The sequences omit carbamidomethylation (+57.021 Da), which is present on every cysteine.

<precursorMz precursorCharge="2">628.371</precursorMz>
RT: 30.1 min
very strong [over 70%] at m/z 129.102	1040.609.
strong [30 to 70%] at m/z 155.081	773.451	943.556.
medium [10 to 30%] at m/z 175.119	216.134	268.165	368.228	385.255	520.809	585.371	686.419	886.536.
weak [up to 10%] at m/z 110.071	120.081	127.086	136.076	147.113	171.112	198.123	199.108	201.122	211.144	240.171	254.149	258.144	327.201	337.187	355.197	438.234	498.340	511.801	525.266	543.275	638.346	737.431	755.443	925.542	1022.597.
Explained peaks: y1 (175.119); y3 (385.255); y4 (498.340); y5 (585.371); y6 (686.419); y7 (773.451); y8 (886.536); y9 (943.556); y10 (1040.609); y10^2+ (520.809); b2 (216.134); y3-NH3 (368.228); y7-H2O (755.443); y9-H2O (925.542); y10-H2O (1022.597); y10-H2O^2+ (511.801); b2-H2O (198.123); b2-NH3 (199.108); int(PG-CO) (127.086); int(PG) (155.081); int(GL) (171.112); int(LS) (201.122); int(IP) (211.144); int(GLS) (258.144); int(PGL) (268.165); int(PGLS) (355.197); int(PGLSTS) (543.275)
Call: SKPGLSTSIPLR
Chance of being right: 0.99
PTMs: none | Theoretical neutral mass: 1254.7296 Da | Intensity explained: 76% | Cleavages seen: 9 of 11

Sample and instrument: Sample conditions: run type: standard. Precursor fragmentation: HCD. Origin: chemical peptide synthesis.